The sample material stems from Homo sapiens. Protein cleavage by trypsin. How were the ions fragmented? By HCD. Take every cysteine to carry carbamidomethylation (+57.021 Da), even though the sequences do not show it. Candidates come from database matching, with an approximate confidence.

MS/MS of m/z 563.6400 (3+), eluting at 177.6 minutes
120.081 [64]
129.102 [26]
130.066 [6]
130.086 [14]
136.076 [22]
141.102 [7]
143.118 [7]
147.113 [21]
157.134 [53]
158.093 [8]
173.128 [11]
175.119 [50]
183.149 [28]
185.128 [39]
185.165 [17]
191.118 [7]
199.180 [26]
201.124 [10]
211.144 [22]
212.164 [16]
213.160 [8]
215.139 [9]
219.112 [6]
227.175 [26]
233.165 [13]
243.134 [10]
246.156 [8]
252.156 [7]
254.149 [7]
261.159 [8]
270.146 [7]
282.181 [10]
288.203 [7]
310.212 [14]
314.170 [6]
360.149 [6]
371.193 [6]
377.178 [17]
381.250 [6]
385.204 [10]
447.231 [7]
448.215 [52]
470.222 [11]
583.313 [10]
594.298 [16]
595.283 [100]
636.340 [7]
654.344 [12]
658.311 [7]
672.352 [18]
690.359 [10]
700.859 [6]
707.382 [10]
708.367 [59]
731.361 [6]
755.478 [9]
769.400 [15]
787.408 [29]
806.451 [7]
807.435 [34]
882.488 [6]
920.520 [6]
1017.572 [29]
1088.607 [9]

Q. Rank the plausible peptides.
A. {"ALESSIAPIVIFASN(deam)R": "90%"}

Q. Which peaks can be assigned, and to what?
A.
mz,ion
120.081,imm. F
157.134,a2
158.093,y1-NH3
173.128,int SI-CO
175.119,y1
183.149,int PI-CO
185.128,b2
185.165,int IV-CO
191.118,int FA-CO
201.124,int SI
211.144,int PI
213.160,int IV
215.139,int LE-CO
219.112,int FA
233.165,int IF-CO
243.134,int LE
261.159,int IF
282.181,int IAP
310.212,int PIV
314.170,b3
360.149,y3-NH3
377.178,y3
381.250,int APIV
448.215,y4
470.222,b5-H2O
583.313,b6-H2O
595.283,y5
654.344,b7-H2O
672.352,b7
690.359,y6-H2O
708.367,y6
769.400,b8
807.435,y7
882.488,b9
920.520,y8
1017.572,y9
1088.607,y10

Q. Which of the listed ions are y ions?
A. y1, y3, y4, y5, y6, y7, y8, y9 and y10.

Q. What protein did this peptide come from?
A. RuvB-like 1 (RUVBL1, Q9Y265), residues 318 to 333.

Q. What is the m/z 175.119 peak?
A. Ion: y1. m/z: 175.119. Corresponds to the last residue (R), charge 1+.